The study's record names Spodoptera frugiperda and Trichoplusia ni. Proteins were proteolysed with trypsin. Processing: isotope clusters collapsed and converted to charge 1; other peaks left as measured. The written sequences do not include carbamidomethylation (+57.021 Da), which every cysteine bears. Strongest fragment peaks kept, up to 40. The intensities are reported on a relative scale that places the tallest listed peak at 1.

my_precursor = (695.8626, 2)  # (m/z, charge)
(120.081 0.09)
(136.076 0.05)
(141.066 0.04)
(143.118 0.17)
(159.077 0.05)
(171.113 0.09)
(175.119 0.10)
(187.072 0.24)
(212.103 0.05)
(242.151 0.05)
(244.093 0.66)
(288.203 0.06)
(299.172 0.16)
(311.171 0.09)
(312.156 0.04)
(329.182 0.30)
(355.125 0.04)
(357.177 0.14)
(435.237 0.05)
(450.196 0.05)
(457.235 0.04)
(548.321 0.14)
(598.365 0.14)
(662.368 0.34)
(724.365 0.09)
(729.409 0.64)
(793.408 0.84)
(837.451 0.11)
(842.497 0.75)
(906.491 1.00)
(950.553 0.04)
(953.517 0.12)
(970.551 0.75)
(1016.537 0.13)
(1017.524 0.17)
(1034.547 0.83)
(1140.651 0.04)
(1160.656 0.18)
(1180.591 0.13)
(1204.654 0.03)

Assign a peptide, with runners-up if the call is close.
- GEGLQLMNLM[Oxidation]LR	0.99

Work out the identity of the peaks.
906.491 (y7) | 793.408 (y6) | 1034.547 (y8) | 842.497 (y7-CH4SO) | 970.551 (y8-CH4SO) | 244.093 (b3) | 729.409 (y6-CH4SO) | 662.368 (y5) | 329.182 (a4) | 187.072 (b2) | 1017.524 (y8-NH3) | 143.118 (internal GL-CO) | 299.172 (internal GLQ) | 357.177 (b4) | 598.365 (y5-CH4SO) | 548.321 (y4) | 175.119 (y1) | 171.113 (internal GL) | 288.203 (y2) | 159.077 (a2) | 435.237 (y3) | 242.151 (internal LQ) | 1140.651 (y10-CH4SO) | 1204.654 (y10)

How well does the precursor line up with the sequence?
The theoretical m/z is 695.8627, which gives an error of -0.1 ppm.